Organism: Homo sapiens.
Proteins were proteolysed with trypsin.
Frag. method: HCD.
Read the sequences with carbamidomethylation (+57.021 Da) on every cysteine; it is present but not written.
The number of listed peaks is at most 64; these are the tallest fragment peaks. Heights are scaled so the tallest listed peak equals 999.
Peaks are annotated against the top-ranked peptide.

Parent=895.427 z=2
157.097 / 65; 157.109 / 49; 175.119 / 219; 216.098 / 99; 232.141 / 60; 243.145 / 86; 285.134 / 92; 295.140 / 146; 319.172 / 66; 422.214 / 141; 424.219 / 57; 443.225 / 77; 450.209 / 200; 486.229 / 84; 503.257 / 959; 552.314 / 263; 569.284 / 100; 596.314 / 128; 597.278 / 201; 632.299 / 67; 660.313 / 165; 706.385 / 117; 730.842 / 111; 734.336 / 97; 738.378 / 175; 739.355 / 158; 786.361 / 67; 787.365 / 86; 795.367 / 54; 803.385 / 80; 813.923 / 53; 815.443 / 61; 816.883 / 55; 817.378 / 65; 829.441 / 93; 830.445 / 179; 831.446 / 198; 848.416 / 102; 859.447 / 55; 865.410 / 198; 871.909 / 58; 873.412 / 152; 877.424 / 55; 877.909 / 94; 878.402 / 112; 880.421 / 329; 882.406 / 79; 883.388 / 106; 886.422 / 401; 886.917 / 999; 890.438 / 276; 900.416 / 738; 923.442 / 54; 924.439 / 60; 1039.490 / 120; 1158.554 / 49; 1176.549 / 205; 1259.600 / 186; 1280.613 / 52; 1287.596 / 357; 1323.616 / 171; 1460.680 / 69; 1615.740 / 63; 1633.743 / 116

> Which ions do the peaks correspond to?
a2 (157.097); y1-18 (157.109); y1 (175.119); y2 (232.141); HF internal (285.134); b3-18 (295.140); y3 (319.172); a4 (422.214); b4 (450.209); y5-17 (486.229); y5 (503.257); a5 (569.284); b5 (597.278); y6 (632.299); y13-17^2+ (730.842); b6 (734.336); y13^2+ (739.355); y14^2+ (803.385); b7-17 (873.412); y9-18 (882.406); y9-17 (883.388); p-18^2+ (886.422); p-17^2+ (886.917); b7 (890.438); y9 (900.416); y10-17 (1039.490); b10 (1158.554); y11-17 (1176.549); a11 (1259.600); b11 (1287.596); y12-17 (1323.616); y13-17 (1460.680); b15 (1615.740)

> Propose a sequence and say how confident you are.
{"SPQHFHRPGNEPSSGR": 0.99}

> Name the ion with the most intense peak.
m/z 886.917 = p-17^2+; the whole peptide after loss of ammonia.

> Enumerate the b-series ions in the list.
b4, b5, b6, b7, b10, b11 and b15.

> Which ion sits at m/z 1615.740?
The signal at m/z 1615.740 corresponds to b15, namely the first 15 residues (SPQHFHRPGNEPSSG), charge 1+.

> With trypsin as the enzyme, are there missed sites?
No missed cleavages.